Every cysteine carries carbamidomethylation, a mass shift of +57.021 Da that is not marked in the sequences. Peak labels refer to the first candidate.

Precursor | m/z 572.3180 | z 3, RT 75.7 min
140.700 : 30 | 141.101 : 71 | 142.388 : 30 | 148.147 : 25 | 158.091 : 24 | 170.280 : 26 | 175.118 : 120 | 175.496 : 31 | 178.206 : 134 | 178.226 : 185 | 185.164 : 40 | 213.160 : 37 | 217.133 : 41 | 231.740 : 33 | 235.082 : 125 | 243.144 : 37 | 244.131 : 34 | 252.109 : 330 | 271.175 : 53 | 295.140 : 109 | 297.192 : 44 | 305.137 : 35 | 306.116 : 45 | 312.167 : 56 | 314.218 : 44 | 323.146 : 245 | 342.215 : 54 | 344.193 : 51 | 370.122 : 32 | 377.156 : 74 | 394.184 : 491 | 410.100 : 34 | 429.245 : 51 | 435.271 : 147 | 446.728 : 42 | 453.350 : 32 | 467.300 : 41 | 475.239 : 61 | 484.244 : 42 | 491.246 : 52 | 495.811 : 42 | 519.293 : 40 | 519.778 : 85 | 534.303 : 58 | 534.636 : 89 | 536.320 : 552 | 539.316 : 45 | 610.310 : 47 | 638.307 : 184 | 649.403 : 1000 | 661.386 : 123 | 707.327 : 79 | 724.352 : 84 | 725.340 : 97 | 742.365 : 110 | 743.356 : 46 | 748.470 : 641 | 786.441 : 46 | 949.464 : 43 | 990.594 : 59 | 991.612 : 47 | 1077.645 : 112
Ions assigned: 158.091 = y1-NH3, 175.118 = y1, 185.164 = VL-CO internal, 213.160 = VL internal, 235.082 = b2-NH3, 252.109 = b2, 271.175 = y2-NH3, 305.137 = b3-H2O, 306.116 = b3-NH3, 314.218 = K[+114.0429]V-CO internal, 323.146 = b3, 342.215 = K[+114.0429]V internal, 377.156 = b4-NH3, 394.184 = b4, 429.245 = SK[+114.0429]V internal, 435.271 = y3, 475.239 = b8-H2O++, 484.244 = b8++, 491.246 = b5, 495.811 = y7++, 519.293 = y4-NH3, 534.303 = y13+++, 534.636 = y13+++ iso1, 536.320 = y4, 539.316 = y8++, 610.310 = a6, 638.307 = b6, 649.403 = y5, 661.386 = y10++, 707.327 = b7-H2O, 725.340 = b7, 748.470 = y6, 949.464 = b8-H2O, 990.594 = y7, 1077.645 = y8
Call: NHAAPFSK[+114.0429]VLTFLR - high, 99%
Chemical formula: C79H123N23O20 | Calculated monoisotopic mass: 1713.9315 Da | Precursor error: +0.4 ppm | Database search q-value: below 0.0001 | Neutral mass: 1713.932 Da | Residues whose order the peaks leave open: F12-L13

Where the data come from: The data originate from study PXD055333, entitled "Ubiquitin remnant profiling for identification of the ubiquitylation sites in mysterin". The sample under study is from Homo sapiens. The sample: strain: HEK293T; material: cells; genotype: mysterin wild type overexpression; extract: K-ε-GG ubiquitin remnant peptide enrichment. Enzymatic digestion was performed using trypsin. Instrument and fragmentation method: Orbitrap Fusion Lumos, HCD.